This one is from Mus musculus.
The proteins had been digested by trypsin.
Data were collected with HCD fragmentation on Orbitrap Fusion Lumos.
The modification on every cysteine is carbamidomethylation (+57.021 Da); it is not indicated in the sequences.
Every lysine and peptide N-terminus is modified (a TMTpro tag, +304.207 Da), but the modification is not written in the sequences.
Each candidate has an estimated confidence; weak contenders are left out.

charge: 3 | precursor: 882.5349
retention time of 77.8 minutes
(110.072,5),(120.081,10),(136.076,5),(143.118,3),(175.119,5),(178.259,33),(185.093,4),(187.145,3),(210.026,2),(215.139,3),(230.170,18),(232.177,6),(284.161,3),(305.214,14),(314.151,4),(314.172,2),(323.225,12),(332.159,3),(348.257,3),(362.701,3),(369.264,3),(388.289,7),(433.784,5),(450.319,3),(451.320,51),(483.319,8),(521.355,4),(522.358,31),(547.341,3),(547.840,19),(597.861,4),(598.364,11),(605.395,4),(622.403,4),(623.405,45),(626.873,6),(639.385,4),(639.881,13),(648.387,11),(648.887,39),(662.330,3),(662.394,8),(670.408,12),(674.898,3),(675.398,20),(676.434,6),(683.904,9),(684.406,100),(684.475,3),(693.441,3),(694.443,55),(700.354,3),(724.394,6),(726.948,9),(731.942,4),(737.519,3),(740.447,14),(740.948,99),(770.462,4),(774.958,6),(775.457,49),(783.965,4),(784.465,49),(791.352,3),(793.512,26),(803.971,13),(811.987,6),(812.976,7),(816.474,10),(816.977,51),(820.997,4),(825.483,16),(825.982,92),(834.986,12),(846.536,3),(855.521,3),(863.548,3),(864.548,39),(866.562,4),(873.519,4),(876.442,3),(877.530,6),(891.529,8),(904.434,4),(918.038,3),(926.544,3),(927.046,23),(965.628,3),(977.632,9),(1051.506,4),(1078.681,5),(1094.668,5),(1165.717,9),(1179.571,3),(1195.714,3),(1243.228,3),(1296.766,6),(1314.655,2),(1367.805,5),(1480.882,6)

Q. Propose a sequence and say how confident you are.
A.
1. KEVETTALSTIAVATAK (confidence 99%)

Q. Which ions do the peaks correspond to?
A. [(187.145, "internal TI-CO"), (215.139, "internal TI"), (305.214, "cleaved tag"), (369.264, "b1++"), (433.784, "b2++"), (451.320, "y1"), (483.319, "b3++"), (522.358, "y2"), (547.840, "b4++"), (598.364, "b5++"), (605.395, "y3-H2O"), (623.405, "y3"), (639.881, "b6-H2O++"), (648.887, "b6++"), (675.398, "b7-H2O++"), (676.434, "y4-H2O"), (684.406, "b7++"), (694.443, "y4"), (731.942, "b8-H2O++"), (737.519, "b1"), (740.948, "b8++"), (775.457, "b9-H2O++"), (784.465, "b9++"), (793.512, "y5"), (825.982, "b10-H2O++"), (834.986, "b10++"), (846.536, "y6-H2O"), (864.548, "y6"), (866.562, "b2"), (891.529, "b11++"), (918.038, "b12-H2O++"), (927.046, "b12++"), (965.628, "b3"), (977.632, "y7"), (1078.681, "y8"), (1094.668, "b4"), (1165.717, "y9"), (1195.714, "b5"), (1296.766, "b6"), (1367.805, "b7"), (1480.882, "b8")]

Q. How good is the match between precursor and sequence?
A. Calc. m/z 882.5350, error -0.2 ppm.

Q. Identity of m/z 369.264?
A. Ion b1++ is the peak at m/z 369.264: the first residue (K), charge 2+.

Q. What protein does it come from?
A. Titin (Ttn, A2ASS6), residues 650 to 666.